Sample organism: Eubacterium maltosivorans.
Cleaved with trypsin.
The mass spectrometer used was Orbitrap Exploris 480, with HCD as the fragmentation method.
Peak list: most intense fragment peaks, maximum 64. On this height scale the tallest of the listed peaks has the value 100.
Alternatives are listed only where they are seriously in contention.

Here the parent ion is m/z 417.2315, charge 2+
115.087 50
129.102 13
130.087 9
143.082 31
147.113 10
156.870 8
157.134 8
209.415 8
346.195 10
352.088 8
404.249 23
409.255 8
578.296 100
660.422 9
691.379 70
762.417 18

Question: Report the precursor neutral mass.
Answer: Using (m/z − 1.00728) × 2, the mass is 832.448 Da.

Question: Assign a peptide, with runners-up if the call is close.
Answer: AAIC(+71.04)SGLK (0.90)

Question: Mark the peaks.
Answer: 147.11 is y_1; 404.25 is y_4; 578.30 is y_5; 691.38 is y_6; 346.20 is y_6++; 762.42 is y_7; 143.08 is b_2; 129.10 is y_1-H2O; 130.09 is y_1-NH3; 115.09 is a_2

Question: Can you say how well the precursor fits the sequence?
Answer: The calculated m/z equals 417.2311; accordingly, the error equals +0.9 ppm.